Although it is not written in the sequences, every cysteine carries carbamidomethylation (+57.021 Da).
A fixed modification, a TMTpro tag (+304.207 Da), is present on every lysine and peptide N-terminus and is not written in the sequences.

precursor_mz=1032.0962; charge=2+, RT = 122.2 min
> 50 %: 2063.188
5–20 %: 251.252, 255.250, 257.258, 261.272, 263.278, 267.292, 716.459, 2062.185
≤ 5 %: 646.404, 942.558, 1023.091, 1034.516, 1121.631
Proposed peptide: LLDLSSSTPEPPAK [toss-up]
Precursor neutral mass: 2062.178 Da
Assigned peaks: b3 (646.40), y4 (716.46), y6 (942.56), precursor-H2O++ (1023.09), b8 (1121.63), precursor (2063.19)

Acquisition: Biological source: Cricetulus griseus. Enzyme: trypsin. What were the spectra measured on? timsTOF Pro.